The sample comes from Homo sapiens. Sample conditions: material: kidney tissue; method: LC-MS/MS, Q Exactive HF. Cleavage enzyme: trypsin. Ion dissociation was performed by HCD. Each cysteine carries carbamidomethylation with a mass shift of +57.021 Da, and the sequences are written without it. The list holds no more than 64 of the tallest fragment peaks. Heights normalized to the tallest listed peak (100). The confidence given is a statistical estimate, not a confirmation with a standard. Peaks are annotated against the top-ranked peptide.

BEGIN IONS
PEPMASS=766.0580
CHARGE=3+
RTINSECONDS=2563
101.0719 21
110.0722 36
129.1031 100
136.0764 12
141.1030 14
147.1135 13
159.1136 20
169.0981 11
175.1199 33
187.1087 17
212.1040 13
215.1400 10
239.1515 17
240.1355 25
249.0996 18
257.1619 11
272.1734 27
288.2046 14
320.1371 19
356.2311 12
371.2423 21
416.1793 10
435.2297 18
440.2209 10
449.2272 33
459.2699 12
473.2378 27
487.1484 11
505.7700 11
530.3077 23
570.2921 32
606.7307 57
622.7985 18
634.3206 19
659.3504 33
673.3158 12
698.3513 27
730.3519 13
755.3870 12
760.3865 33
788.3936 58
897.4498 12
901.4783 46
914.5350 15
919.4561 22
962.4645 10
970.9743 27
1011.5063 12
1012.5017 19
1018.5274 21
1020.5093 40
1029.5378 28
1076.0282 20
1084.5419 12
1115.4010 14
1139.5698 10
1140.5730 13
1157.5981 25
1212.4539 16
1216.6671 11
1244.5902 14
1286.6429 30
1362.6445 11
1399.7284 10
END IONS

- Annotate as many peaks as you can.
  imm(Q) = 101.07, imm(H) = 110.07, y1 = 175.12, b2-H2O = 239.15, b2-NH3 = 240.14, b2 = 257.16, b3 = 356.23, b8-H2O++ = 440.22, b8++ = 449.23, y4 = 459.27, b9++ = 505.77, y5 = 530.31, b10++ = 570.29, b11++ = 634.32, y6 = 659.35, b12++ = 698.35, b7 = 760.39, y7 = 788.39, b8 = 897.45, y8 = 901.48, b16++ = 919.46, y17-NH3++ = 962.46, y17++ = 970.97, y18-H2O++ = 1011.51, y18++ = 1020.51, y9 = 1029.54, y19-NH3++ = 1076.03, y19++ = 1084.54, b10 = 1139.57, y10-NH3 = 1140.57, y10 = 1157.60, y11 = 1286.64, y12 = 1399.73

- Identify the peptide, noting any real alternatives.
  {"KQVTESSHLEQQLEEANAVR": 0.99}

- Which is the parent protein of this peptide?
  Serine/threonine-protein kinase MRCK alpha (CDC42BPA, Q5VT25), residues 501 to 520.

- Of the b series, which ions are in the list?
  b2, b3, b7, b8, b9, b10, b11, b12 and b16.